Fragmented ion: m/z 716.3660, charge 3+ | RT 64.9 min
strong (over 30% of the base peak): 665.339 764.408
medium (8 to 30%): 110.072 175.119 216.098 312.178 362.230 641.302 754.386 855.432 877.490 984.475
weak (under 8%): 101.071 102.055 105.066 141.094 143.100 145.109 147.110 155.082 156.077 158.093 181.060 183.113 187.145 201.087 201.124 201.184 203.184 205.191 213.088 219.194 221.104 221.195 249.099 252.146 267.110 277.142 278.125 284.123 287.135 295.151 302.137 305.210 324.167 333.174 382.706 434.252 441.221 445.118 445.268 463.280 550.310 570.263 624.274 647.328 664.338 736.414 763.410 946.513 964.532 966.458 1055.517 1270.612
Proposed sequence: (+304.21)-GTSDVLSQAETLAEEHR
Estimated confidence: 99%
Mods: an iTRAQ 8-plex tag on the N-terminus
Formula: C82[13C]7H147N26[15N]O34
Calculated monoisotopic mass: 2146.0809 Da
Matched intensity: 82%
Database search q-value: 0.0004
Stretches of unproven order: none
Interpreted peaks: 175.12 = y1, 312.18 = y2, 441.22 = y3, 570.26 = y4, 641.30 = y5, 754.39 = y6, 855.43 = y7, 984.48 = y8, 1055.52 = y9, 1270.61 = y11, 362.23 = b1, 463.28 = b2, 550.31 = b3, 665.34 = b4, 764.41 = b5, 877.49 = b6, 964.53 = b7, 158.09 = y1-17, 295.15 = y2-17, 624.27 = y5-17, 966.46 = y8-18, 445.27 = b2-18, 647.33 = b4-18, 946.51 = b7-18, 736.41 = a5, 183.11 = int LS-18, 201.09 = int AE, 201.12 = int LS, 216.10 = int SQ, 249.10 = int EH-18, 267.11 = int EH, 284.12 = int SDV-18, 287.14 = int SQA, 302.14 = int SDV, 101.07 = imm(Q), 102.06 = imm(E), 110.07 = imm(H), 305.21 = tag ion

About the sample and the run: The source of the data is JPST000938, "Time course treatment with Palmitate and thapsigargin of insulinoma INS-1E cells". This sample is of Rattus rattus origin. The sample: material: INS-1E insulinoma cells; strain: INS-1E. Peptides were generated by digestion with trypsin. Mass spectrometer: LTQ Orbitrap Velos. Fragmentation method: HCD.